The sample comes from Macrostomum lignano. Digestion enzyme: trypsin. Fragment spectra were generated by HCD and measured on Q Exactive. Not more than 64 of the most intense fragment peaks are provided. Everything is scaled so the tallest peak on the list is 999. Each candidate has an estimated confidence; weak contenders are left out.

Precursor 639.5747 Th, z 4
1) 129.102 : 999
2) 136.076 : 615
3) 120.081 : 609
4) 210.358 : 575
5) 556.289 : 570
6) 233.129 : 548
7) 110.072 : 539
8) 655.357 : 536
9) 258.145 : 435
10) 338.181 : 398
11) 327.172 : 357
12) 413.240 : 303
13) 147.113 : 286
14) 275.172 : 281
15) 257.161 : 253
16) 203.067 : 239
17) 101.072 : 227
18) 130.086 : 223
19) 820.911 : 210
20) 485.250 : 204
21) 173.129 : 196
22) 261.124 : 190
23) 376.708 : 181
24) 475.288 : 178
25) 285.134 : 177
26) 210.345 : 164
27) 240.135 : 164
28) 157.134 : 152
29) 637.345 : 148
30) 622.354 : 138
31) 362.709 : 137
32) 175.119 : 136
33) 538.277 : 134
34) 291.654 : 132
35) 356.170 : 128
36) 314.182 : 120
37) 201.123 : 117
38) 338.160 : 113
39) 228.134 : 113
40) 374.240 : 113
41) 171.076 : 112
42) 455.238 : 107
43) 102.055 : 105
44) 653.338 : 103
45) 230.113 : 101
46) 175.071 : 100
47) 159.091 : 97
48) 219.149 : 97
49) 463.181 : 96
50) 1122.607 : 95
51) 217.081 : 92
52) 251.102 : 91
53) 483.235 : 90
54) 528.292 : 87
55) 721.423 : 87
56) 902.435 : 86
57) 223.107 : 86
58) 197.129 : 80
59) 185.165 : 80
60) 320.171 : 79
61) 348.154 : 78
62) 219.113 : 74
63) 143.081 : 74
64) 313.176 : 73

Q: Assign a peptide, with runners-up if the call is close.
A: TVHFAVPYSDSTQGSEKVFTVQK - 0.99

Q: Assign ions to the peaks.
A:
129.102  y_1-H2O
136.076  imm. Y
120.081  imm. F
556.289  b_5
233.129  PY-CO internal
110.072  imm. H
655.357  b_6
258.145  y_2-NH3
338.181  b_3
147.113  y_1
275.172  y_2
257.161  y_2-H2O
203.067  SD internal
101.072  imm. Q
130.086  y_1-NH3
820.911  y_15++
485.250  b_4
173.129  a_2
261.124  PY internal
376.708  b_7++
475.288  y_4
285.134  HF internal
637.345  b_6-H2O
622.354  y_5
538.277  b_5-H2O
356.170  HFA internal
201.123  b_2
228.134  VQ internal
374.240  y_3
455.238  VHFA internal
102.055  imm. E
230.113  TQ internal
175.071  SD-CO internal
463.181  PYSD internal
1122.607  y_10
217.081  SE internal
251.102  YS internal
528.292  a_5
721.423  y_6
902.435  y_16++
223.107  YS-CO internal
197.129  VP internal
320.171  b_3-H2O
348.154  PYS internal
219.113  FA internal